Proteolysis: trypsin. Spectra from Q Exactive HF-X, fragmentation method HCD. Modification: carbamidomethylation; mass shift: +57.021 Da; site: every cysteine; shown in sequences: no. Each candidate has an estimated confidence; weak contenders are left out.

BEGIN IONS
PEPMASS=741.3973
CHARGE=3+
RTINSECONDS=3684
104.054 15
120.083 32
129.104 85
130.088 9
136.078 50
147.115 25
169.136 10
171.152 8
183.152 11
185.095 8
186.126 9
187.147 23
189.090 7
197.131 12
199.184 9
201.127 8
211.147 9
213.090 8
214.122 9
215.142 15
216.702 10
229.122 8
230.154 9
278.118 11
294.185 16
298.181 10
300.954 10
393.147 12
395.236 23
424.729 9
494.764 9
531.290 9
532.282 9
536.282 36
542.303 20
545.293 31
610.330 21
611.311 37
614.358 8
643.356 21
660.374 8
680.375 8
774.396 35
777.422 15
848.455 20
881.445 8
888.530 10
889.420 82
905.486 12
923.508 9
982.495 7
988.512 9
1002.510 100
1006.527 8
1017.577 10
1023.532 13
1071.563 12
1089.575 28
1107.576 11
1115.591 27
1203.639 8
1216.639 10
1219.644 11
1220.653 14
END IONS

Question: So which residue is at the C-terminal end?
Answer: K, lysine.

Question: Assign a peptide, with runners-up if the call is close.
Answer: STKPLSYAGTTILDMTFTFK, 0.99

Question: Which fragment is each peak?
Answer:
imm. M	104.054
imm. F	120.083
y1-H2O	129.104
y1-NH3	130.088
imm. Y	136.078
y1	147.115
internal PL-CO	183.152
internal TI-CO	187.147
b2	189.090
internal TI-H2O	197.131
internal LS	201.127
internal PL	211.147
internal TI	215.142
internal LD	229.122
internal TK	230.154
y2	294.185
internal PLS	298.181
y3	395.236
b8++	424.729
b10-H2O++	494.764
internal PLSYA	532.282
y4	542.303
b11-H2O++	545.293
b6	614.358
y5	643.356
y6	774.396
b7	777.422
b8	848.455
y7	889.420
b9	905.486
b10-H2O	988.512
y8	1002.510
b10	1006.527
b11-H2O	1089.575
b11	1107.576
y9	1115.591
b12-NH3	1203.639
y10	1216.639
b12	1220.653

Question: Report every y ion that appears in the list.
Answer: y1, y2, y3, y4, y5, y6, y7, y8, y9 and y10.

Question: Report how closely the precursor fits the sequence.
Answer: Taking 741.3853 as the calculated m/z, the error equals +16.2 ppm.

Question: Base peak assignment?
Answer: Identity of m/z 1002.510: y8 - the last 8 residues (LDMTFTFK), charge 1+.